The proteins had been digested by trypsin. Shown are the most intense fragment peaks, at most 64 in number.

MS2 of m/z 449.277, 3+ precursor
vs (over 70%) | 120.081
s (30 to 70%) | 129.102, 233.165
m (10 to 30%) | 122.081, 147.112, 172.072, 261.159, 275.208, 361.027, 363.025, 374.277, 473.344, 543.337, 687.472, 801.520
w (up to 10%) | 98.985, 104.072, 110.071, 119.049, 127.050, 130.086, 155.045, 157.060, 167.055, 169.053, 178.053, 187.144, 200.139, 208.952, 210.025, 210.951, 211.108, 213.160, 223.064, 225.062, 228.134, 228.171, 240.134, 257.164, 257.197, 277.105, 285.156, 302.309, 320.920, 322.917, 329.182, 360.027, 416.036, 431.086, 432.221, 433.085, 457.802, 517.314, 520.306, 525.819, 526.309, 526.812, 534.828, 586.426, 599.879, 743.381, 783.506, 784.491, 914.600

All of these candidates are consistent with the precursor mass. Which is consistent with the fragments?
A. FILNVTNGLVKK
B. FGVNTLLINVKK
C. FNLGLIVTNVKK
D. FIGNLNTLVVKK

It's D: FIGNLNTLVVKK. In terms of matched b and y ions, the counts are 6 for A, 4 for B, 8 for C and 13 for D.

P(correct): 99%
Marked peaks: F immonium = 120.081, y1-H2O = 129.102, y1-NH3 = 130.086, y1 = 147.112, internal GN = 172.072, internal NL-CO = 200.139, internal LV = 213.160, internal NL = 228.134, internal VK = 228.171, a2 = 233.165, y2-H2O = 257.197, b2 = 261.159, y2 = 275.208, internal IGN = 285.156, internal LNT = 329.182, y3 = 374.277, b4 = 432.221, y8++ = 457.802, y4 = 473.344, y10-NH3++ = 534.828, y10++ = 543.337, y5 = 586.426, y11++ = 599.879, y6 = 687.472, b7-NH3 = 743.381, y7-H2O = 783.506, y7-NH3 = 784.491, y7 = 801.520, y8 = 914.600